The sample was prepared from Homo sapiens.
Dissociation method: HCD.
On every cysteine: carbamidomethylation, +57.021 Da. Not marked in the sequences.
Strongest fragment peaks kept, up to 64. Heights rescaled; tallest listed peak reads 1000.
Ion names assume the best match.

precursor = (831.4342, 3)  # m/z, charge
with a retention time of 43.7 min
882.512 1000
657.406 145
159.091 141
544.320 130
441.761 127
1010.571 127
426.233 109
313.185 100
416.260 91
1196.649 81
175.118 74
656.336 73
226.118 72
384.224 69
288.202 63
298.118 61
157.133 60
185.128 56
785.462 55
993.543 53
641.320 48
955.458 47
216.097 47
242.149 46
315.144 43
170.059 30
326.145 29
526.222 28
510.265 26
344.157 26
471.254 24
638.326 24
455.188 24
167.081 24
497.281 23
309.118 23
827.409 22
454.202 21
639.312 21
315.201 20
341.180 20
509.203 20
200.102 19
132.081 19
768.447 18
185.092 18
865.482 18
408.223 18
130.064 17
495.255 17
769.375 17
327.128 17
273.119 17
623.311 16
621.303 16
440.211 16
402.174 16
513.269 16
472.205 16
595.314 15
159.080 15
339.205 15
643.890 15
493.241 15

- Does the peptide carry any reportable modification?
  No, there is none to report.

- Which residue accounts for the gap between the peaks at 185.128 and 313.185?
  That is a gap of 128.057, so it matches glutamine (Q) (residue mass 128.059).

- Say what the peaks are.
    175.118 y(1)
  288.202 y(2)
  416.260 y(3)
  544.320 y(4)
  657.406 y(5)
  785.462 y(6)
  882.512 y(7)
  441.761 y(7)²⁺
  1010.571 y(8)
  1196.649 y(9)
  185.128 b(2)
  313.185 b(3)
  384.224 b(4)
  471.254 b(5)
  656.336 b(7)
  865.482 y(7)-NH3
  993.543 y(8)-NH3
  497.281 y(8)-NH3²⁺
  510.265 b(6)-H2O
  638.326 b(7)-H2O
  639.312 b(7)-NH3
  157.133 a(2)
  167.081 PS-H2O internal
  185.092 PS internal
  200.102 QA internal
  216.097 QS internal
  226.118 QP internal
  242.149 LQ internal
  273.119 SGQ internal
  315.144 QW internal
  326.145 QSQ-H2O internal
  339.205 PQL internal
  344.157 QSQ internal
  402.174 SQW internal
  426.233 QPSL internal
  513.269 PSLQS internal
  595.314 PQLQQ internal
  641.320 PSLQSQ internal
  159.091 immonium W

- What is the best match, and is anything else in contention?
  1) ALQASGQPSLQSQWQPQLQQLR [0.99]

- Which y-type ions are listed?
  y1, y2, y3, y4, y5, y6, y7, y8 and y9.

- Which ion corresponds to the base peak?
  The peak at m/z 882.512 is the ion y(7), which here means the last 7 residues (PQLQQLR), charge 1+.

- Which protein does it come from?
  Ubiquitin-like protein 7 (UBL7, Q96S82), residues 325 to 346.

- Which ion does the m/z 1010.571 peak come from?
  You are looking at y(8) at m/z 1010.571, which corresponds to the last 8 residues (QPQLQQLR), charge 1+.